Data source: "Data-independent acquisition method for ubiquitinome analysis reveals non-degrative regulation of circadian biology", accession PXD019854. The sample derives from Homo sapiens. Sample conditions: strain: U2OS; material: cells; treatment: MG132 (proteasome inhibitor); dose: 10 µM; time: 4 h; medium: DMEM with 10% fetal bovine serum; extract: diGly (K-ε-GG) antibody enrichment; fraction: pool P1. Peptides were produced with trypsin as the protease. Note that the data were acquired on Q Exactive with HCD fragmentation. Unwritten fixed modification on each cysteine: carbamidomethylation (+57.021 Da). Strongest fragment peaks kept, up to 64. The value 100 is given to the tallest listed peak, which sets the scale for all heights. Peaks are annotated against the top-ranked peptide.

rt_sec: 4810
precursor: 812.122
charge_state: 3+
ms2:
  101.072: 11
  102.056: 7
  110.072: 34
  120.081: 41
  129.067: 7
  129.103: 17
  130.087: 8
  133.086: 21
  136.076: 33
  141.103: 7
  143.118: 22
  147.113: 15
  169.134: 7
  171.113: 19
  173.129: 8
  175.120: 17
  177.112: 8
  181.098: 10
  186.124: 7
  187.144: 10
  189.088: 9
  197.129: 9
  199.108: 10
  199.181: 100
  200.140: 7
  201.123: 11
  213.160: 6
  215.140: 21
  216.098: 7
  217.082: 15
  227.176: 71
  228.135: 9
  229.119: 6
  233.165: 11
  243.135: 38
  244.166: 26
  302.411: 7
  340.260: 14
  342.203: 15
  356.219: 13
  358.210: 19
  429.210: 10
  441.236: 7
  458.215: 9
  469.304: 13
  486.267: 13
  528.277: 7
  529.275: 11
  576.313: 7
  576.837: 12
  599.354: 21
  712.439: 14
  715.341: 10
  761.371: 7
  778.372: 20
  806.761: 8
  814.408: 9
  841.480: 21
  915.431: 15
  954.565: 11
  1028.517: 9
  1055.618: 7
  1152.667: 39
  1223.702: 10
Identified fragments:
- 101.072: immonium Q
- 102.056: immonium E
- 129.103: y1-H2O
- 130.087: y1-NH3
- 147.113: y1
- 171.113: int. PT-CO
- 181.098: int. PT-H2O
- 187.144: int. TL-CO
- 197.129: int. TL-H2O
- 199.108: int. PT
- 199.181: a2
- 201.123: int. EV-CO
- 215.140: int. TL
- 216.098: int. SQ
- 227.176: b2
- 229.119: int. EV
- 243.135: int. LE
- 244.166: y2
- 340.260: b3
- 342.203: int. LEV
- 356.219: int. ILE
- 358.210: y3
- 429.210: int. GEK(gg)
- 441.236: int. PTLE
- 469.304: b4
- 486.267: y4
- 528.277: int. VGEK(gg)
- 529.275: int. K(gg)SQA
- 576.837: y10++
- 599.354: y5
- 712.439: y6
- 841.480: y7
- 954.565: y8
- 1055.618: y9
- 1152.667: y10
- 1223.702: y11
Peptide call: LILEVGEK(gg)SQAPTLELLQNPK 99%
Modified residues: a diglycine remnant of ubiquitin on K8; Formula: C108H184N28O35; Cleavages seen: 14 of 20; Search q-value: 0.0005; Protein: E3 ubiquitin-protein ligase TRIM4 (TRIM4, Q9C037); Taxon: Homo sapiens; Stretches of unproven order: V5-Q10
Probable co-eluting peptide: EFGNLHNTVALLVLHSDVSSQR [z=3] - y1 175.120, y5 576.313, y7 778.372, y8 915.431, y9 1028.517